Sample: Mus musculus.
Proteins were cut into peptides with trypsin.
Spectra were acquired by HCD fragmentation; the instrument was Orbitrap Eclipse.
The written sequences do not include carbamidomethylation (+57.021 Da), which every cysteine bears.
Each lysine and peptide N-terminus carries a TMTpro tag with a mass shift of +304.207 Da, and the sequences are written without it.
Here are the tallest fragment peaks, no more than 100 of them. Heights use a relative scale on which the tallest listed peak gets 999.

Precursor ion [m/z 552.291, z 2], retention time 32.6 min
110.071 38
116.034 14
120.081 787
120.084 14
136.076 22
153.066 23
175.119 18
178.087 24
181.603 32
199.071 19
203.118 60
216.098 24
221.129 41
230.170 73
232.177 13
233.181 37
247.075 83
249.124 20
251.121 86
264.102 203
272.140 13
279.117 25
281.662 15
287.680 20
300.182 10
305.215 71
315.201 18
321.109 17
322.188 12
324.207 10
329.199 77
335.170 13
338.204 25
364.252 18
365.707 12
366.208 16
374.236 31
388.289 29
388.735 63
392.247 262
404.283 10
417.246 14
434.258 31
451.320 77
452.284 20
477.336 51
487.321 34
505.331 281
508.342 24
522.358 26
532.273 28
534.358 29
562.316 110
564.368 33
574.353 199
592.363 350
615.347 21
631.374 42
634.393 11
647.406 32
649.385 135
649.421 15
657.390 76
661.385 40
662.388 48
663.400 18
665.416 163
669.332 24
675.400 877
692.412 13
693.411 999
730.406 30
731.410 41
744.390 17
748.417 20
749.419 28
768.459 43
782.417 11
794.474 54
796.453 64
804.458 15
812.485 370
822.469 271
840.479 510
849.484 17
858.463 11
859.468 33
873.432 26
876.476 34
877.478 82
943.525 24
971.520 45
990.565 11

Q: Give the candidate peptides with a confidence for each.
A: SLSTFMN
Estimated confidence: confident, 98%

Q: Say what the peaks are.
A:
  116.03 y1-17
  120.08 imm. F
  221.13 internal TF-28
  247.08 y2-17
  249.12 internal TF
  251.12 internal FM-28
  264.10 y2
  279.12 internal FM
  305.22 cleaved tag
  364.25 a1
  392.25 b1
  477.34 a2
  487.32 b2-18
  505.33 b2
  564.37 a3
  574.35 b3-18
  592.36 b3
  665.42 a4
  675.40 b4-18
  693.41 b4
  812.49 a5
  822.47 b5-18
  840.48 b5
  943.53 a6
  971.52 b6

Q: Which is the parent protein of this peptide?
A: Presequence protease, mitochondrial (Pitrm1, Q8K411), residues 130 to 136.